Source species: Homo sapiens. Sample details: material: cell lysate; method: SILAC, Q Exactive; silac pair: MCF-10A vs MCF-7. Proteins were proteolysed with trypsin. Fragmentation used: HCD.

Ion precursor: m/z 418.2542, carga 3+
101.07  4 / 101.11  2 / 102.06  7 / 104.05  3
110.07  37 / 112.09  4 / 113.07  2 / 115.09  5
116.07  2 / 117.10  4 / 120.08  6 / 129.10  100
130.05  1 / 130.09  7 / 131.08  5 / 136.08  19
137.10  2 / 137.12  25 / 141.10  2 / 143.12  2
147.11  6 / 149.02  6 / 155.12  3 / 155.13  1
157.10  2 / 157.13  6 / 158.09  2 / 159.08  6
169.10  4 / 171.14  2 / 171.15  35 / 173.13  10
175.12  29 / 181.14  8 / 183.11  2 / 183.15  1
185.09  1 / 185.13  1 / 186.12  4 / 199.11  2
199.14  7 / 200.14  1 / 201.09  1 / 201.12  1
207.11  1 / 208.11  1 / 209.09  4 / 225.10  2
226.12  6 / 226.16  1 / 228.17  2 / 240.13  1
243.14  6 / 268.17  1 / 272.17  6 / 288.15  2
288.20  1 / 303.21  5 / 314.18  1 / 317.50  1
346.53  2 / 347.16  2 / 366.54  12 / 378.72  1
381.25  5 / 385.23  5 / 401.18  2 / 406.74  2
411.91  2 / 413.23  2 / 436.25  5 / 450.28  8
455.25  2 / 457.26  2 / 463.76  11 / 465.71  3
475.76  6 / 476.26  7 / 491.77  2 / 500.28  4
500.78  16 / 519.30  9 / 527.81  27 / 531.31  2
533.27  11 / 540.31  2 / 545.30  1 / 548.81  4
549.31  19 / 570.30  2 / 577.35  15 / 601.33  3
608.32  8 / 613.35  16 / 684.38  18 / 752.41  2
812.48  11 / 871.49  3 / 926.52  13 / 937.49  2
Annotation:
| m/z | ion |
|---|---|
| 101.11 | imm. K |
| 112.09 | imm. R-NH3 |
| 120.08 | imm. F |
| 136.08 | imm. Y |
| 155.12 | b3-H2O++ |
| 158.09 | y1-NH3 |
| 171.15 | a2 |
| 175.12 | y1 |
| 199.14 | b2 |
| 303.21 | y2 |
| 314.18 | int NKA |
| 385.23 | y9+++ |
| 406.74 | y6++ |
| 450.28 | y3 |
| 455.25 | y7-NH3++ |
| 463.76 | y7++ |
| 519.30 | y8-NH3++ |
| 527.81 | y8++ |
| 531.31 | b9-NH3++ |
| 577.35 | y9++ |
| 613.35 | y4 |
| 684.38 | y5 |
| 812.48 | y6 |
| 926.52 | y7 |
Top hit: VVKNKAYFKR
Posterior probability: 99%
Elemental formula: C59H97N17O13
Error: -3.5 ppm
Backbone bonds with an ion: 9 of 9
Protein match: Large ribosomal subunit protein uL18 (RPL5, P46777)
Protein positions: 6-15
Species: Homo sapiens
Observed mass: 1251.741 Da
Order not fixed by the main ion series: none